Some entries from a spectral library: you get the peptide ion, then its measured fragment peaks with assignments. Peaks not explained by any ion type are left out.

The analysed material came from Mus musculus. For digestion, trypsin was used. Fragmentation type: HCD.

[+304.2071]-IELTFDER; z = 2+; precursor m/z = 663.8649
BEGIN PEAKS
120.0809 -> I=21 = imm F
158.0924 -> I=6 = y1-NH3
175.1189 -> I=27 = y1
304.1616 -> I=100 = y2
305.2149 -> I=14 = cleaved tag
418.2993 -> I=12 = b1
547.3417 -> I=7 = b2
660.4243 -> I=9 = b3
761.4753 -> I=7 = b4
780.3879 -> I=8 = y6
1023.5679 -> I=50 = b6
1152.6161 -> I=7 = b7
END PEAKS
Confidence: probable, 95%

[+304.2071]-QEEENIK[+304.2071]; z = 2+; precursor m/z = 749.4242
BEGIN PEAKS
305.2142 -> I=42 = cleaved tag
433.2729 -> I=53 = b1
451.3190 -> I=100 = y1
562.3145 -> I=27 = b2
564.4059 -> I=28 = y2
678.4477 -> I=34 = y3
691.3588 -> I=25 = b3
740.4227 -> I=16 = precursor-H2O++
740.9108 -> I=29 = precursor-NH3++
807.4868 -> I=27 = y4
820.3998 -> I=53 = b4
934.4435 -> I=59 = b5
936.5315 -> I=27 = y5
1019.5256 -> I=20 = a6
1047.5281 -> I=74 = b6
1065.5664 -> I=56 = y6
END PEAKS
Confidence: confident, 99%

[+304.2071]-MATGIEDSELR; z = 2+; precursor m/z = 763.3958
BEGIN PEAKS
158.0921 -> I=13 = y1-NH3
175.1188 -> I=57 = y1
271.1763 -> I=17 = y2-NH3
288.2031 -> I=77 = y2
305.2143 -> I=17 = cleaved tag
408.2600 -> I=10 = a1
436.2551 -> I=36 = b1
504.2772 -> I=100 = y4
507.2919 -> I=17 = b2
608.3403 -> I=11 = b3
619.3044 -> I=17 = y5
665.3602 -> I=14 = b4
754.3944 -> I=15 = precursor-H2O++
778.4452 -> I=16 = b5
907.4884 -> I=10 = b6
918.4516 -> I=12 = y8
1019.4979 -> I=27 = y9
1022.5165 -> I=50 = b7
1090.5372 -> I=41 = y10
1220.5768 -> I=9 = b9-H2O
1238.5969 -> I=30 = b9
1351.6724 -> I=13 = b10
END PEAKS
Confidence: confident, 99%